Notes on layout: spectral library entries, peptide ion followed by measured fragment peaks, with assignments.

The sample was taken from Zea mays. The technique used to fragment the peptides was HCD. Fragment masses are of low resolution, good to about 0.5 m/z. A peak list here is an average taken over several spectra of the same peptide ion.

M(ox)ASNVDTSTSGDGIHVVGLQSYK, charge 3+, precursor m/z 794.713
129.26	46	y1-H2O+
130.11	15	?
136.01	21	imm(Y)
147.21	22	y1+
155.16	21	?
157.17	27	?
173.17	50	?
175.17	22	?
185.18	58	?
186.17	25	?
191.11	43	a2+
201.26	18	b2-H2O+
202.25	17	?
219.11	63	b2+
235.17	15	?
239.27	16	?
258.21	15	?
283.21	16	?
284.24	61	?
285.21	16	?
286.24	17	?
293.79	15	?
348.26	22	?
369.28	20	?
375.20	18	?
397.32	28	y3+
399.38	15	?
474.28	15	?
489.34	21	?
490.32	15	?
491.25	18	?
492.29	18	?
515.52	31	?
519.28	19	b5+
525.41	16	y4+
569.41	16	?
574.74	16	?
581.58	16	?
586.40	100	?
587.40	36	?
600.71	26	?
601.60	18	?
603.38	15	?
604.39	18	?
636.87	15	?
686.99	15	y13++
695.49	42	y6+
696.51	19	y6+ M+1
716.44	16	?
729.02	16	?
731.29	17	?
737.76	23	?
749.45	71	?
750.40	25	?
762.66	15	?
767.65	37	?
772.88	38	?
773.54	22	?
776.59	20	y7-H2O+
781.55	19	?
785.77	19	?
788.70	16	?
815.65	17	?
824.64	38	y16++
875.19	42	y17++
893.64	35	y8+
896.57	30	?
917.52	16	?
918.57	29	?
919.64	15	?
923.59	26	b9+ or y18-H2O++
932.82	81	y18++
945.52	18	?
960.60	18	?
961.57	34	?
962.68	38	?
982.51	25	?
997.55	22	?
1030.73	56	y9+
1031.69	16	y9+ M+1
1039.36	19	y20++
1046.67	15	?
1072.64	15	?
1073.68	35	?
1082.80	32	y21++
1090.72	22	?
1095.62	17	?
1112.56	16	?
1147.61	24	?
1148.61	33	?
1174.63	37	?
1184.56	16	?
1190.61	20	?
1191.66	37	?
1200.74	23	y11+
1261.71	19	?
1286.67	15	?
1287.78	27	?
1304.80	18	?
1459.82	20	y14+
How sure: 0.99